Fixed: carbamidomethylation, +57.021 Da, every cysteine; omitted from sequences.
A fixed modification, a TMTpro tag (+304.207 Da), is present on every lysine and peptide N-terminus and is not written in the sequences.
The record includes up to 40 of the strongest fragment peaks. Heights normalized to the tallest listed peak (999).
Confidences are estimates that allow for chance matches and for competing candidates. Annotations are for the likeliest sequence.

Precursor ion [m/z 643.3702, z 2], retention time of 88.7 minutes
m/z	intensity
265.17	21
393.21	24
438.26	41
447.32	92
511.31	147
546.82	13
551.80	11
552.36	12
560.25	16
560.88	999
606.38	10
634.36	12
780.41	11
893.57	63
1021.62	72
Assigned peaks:
265.17 y2
393.21 y3
606.38 b3
780.41 b5
893.57 b6
1021.62 b7
Candidate: SLTSSIQVF [highly likely, 90%]
Molecular formula: C52[13C]7H97N11[15N]2O18 | Precursor error: +0.7 ppm | Bonds covered: 4 of 8 | From protein: Uncharacterized protein (KY5_5610, A0A291QGE9) | Location: 6-14 | Protein's organism: Streptomyces formicae | Measured neutral mass: 1284.726 Da | Specificity: one end was not made by the enzyme | Stretches of unproven order: S1-T3, V8-F9

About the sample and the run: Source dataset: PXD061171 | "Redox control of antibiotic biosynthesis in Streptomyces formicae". Source species: Streptomyces formicae. The sample: material: whole-cell biomass; medium: SFM agar; time: 5 days growth. The protease here was trypsin. MS instrument: Orbitrap Eclipse | fragmentation: CID. Expect fragment mass errors of up to 0.5 m/z.